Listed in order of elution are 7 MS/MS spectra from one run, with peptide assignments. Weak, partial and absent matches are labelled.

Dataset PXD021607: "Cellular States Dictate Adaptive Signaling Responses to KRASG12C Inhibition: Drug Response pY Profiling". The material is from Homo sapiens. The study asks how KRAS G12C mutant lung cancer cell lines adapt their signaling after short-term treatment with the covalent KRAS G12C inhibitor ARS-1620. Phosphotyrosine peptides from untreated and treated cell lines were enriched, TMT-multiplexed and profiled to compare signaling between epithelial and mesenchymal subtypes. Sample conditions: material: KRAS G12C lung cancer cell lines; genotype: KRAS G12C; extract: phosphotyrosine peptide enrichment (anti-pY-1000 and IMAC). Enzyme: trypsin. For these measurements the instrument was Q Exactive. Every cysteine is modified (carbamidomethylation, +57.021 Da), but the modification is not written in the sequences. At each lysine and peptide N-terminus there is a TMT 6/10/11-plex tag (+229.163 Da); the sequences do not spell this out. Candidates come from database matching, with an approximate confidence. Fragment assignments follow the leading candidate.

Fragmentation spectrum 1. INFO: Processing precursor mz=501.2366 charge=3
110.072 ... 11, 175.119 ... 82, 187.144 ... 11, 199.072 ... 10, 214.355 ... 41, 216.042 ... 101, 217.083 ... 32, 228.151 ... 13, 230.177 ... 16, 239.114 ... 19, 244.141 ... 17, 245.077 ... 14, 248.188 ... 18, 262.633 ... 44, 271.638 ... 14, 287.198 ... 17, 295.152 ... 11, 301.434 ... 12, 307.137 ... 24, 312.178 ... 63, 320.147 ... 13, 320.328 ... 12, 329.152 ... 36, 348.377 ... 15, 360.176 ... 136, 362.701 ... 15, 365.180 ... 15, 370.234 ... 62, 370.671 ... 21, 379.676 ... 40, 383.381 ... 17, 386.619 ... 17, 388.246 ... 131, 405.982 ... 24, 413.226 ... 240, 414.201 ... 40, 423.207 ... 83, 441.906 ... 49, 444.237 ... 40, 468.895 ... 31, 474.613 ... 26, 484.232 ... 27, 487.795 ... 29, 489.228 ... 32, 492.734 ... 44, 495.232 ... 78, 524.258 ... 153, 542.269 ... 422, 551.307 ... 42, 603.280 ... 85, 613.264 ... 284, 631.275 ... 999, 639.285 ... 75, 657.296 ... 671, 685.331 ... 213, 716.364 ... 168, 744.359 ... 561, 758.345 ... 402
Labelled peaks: {"175.12": "y1 +R", "312.18": "y2 +H", "413.23": "y3 +T", "542.27": "y4 +E", "271.64": "y4(2+)", "657.30": "y5 +D", "329.15": "y5(2+)", "758.35": "y6 +T", "379.68": "y6(2+)", "631.28": "b3 +GTY[Phospho]", "744.36": "b4 +L", "295.15": "y2-NH3", "524.26": "y4-H2O", "262.63": "y4-H2O(2+)", "639.29": "y5-H2O", "320.15": "y5-H2O(2+)", "370.67": "y6-H2O(2+)", "613.26": "b3-H2O", "603.28": "a3", "716.36": "a4", "495.23": "parent-H2O(3+)", "199.07": "internal-TD-H2O", "217.08": "internal-TD", "239.11": "internal-TH", "245.08": "internal-DE", "110.07": "Imm-H", "216.04": "Imm-Y(ph)"}
Candidate peptides: {"GTY[Phospho]LTDETHR": "high"}
Share of listed intensity explained: 79%
Protein's organism: Homo sapiens

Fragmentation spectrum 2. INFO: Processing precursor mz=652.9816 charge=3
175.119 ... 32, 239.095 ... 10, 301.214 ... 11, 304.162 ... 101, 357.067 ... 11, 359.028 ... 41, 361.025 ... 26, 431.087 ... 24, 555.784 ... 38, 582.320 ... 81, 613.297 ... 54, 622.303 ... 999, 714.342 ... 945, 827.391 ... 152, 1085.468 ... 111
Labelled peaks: {"175.12": "y1 +R", "304.16": "y2 +E", "714.34": "y6", "622.30": "b8(2+)", "827.39": "b12(2+)", "555.78": "b7-H2O(2+)", "613.30": "b8-H2O(2+)"}
Candidate peptides: {"AVVY[Phospho]RETDPSPEER": "low"}

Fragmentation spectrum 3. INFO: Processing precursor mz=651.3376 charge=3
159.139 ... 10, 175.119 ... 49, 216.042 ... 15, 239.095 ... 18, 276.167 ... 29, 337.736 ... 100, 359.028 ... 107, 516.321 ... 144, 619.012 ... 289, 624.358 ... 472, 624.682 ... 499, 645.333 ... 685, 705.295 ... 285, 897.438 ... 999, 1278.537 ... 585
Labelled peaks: {"175.12": "y1 +R", "276.17": "y2 +T", "705.30": "y5 +Y[Phospho]VS", "1278.54": "y10", "337.74": "b2(2+) +SK", "516.32": "b5(2+) +PPY", "624.36": "b7(2+) +TD", "645.33": "parent-H2O(3+)", "216.04": "Imm-Y(ph)"}
Candidate peptides: {"SKPPYTDY[Phospho]VSTR": "fairly high"}
Share of listed intensity explained: 55%
Protein's organism: Homo sapiens

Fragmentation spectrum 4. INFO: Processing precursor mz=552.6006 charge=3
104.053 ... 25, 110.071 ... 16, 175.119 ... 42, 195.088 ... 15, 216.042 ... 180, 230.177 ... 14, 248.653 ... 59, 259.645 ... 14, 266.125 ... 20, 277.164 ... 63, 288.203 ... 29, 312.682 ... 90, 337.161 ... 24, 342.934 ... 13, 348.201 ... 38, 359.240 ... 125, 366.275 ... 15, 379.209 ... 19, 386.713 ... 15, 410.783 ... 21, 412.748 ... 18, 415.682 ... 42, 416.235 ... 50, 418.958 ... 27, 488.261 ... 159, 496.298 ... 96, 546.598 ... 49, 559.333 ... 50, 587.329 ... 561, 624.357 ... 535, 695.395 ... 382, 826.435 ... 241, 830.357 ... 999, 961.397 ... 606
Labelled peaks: {"175.12": "y1 +R", "288.20": "y2 +L", "359.24": "y3 +A", "496.30": "y4 +H", "248.65": "y4(2+)", "277.16": "y5(2+) +G", "624.36": "y6 +A", "312.68": "y6(2+)", "695.40": "y7 +A", "348.20": "y7(2+)", "826.44": "y8 +M", "488.26": "b2 +EE", "587.33": "b3 +V", "830.36": "b4 +Y[Phospho]", "961.40": "b5 +M", "559.33": "a3", "546.60": "parent-H2O(3+)", "195.09": "internal-GH", "266.13": "internal-AGH", "337.16": "internal-AAGH", "379.21": "internal-GHAL", "104.05": "Imm-M", "110.07": "Imm-H", "216.04": "Imm-Y(ph)"}
Candidate peptides: {"EEVY[Phospho]MAAGHALR": "high"}
Share of listed intensity explained: 95%
Protein's organism: Homo sapiens

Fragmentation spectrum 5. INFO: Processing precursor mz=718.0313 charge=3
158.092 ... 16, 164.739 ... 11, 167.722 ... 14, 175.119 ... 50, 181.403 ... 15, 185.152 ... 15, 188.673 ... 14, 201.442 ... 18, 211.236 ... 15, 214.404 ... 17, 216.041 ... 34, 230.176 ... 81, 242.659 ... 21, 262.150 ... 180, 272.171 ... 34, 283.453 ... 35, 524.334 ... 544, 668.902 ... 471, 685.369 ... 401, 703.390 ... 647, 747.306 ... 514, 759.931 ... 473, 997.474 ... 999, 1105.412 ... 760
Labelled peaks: {"175.12": "y1 +R", "262.15": "y2 +S", "747.31": "y5 +IY[Phospho]E", "1105.41": "y8 +NED", "524.33": "b5(2+)", "703.39": "b8(2+) +NED", "759.93": "b9(2+) +I", "158.09": "y1-NH3", "685.37": "parent-H3PO4(3+)", "216.04": "Imm-Y(ph)"}
Candidate peptides: {"VFKVDNEDIY[Phospho]ESR": "fairly high"}
Share of listed intensity explained: 67%
Protein's organism: Homo sapiens

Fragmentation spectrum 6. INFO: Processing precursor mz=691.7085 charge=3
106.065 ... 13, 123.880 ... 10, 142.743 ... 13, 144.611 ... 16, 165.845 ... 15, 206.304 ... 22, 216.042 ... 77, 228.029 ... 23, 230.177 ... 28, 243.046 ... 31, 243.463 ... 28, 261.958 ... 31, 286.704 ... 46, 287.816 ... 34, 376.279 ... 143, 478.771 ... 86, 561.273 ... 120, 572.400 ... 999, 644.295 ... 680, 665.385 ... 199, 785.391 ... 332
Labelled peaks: {"376.28": "y1 +K", "572.40": "y3 +PV", "286.70": "y3(2+)", "561.27": "b3 +ESD", "644.30": "b8(2+)", "216.04": "Imm-Y(ph)"}
Candidate peptides: {"ESDRVY[Phospho]LDLTPVK": "fairly high"}
Share of listed intensity explained: 70%
Protein's organism: Homo sapiens

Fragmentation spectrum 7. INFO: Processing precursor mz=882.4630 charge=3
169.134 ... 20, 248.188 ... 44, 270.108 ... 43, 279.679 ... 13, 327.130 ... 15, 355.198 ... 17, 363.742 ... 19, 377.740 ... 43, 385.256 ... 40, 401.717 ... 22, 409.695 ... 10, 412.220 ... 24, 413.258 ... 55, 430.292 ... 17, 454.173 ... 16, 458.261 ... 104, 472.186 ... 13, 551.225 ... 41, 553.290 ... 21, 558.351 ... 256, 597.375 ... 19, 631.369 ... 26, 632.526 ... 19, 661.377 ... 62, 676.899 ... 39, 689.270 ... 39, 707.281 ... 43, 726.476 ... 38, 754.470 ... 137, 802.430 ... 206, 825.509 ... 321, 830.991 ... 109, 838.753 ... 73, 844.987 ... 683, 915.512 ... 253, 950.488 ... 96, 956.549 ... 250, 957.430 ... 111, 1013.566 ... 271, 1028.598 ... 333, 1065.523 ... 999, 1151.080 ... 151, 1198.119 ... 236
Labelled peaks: {"957.43": "y8", "631.37": "b4", "802.43": "b6 +GN", "915.51": "b7 +L", "1028.60": "b8 +I", "676.90": "b11(2+) +PAR", "844.99": "b15(2+)", "1198.12": "b21-H2O(2+)", "454.17": "internal-PLY[Phospho]", "551.23": "internal-PPLY[Phospho]"}
Candidate peptides: {"VSSQGNLIPARPAPAPPLY[Phospho]SSLT": "medium", "VSSQGNLIPARPAPAPPLYS[Phospho]SLT": "very low", "VSSQGNLIPARPAPAPPLYSS[Phospho]LT": "very low"}
These differ only in where the modification sits.
Protein's organism: Homo sapiens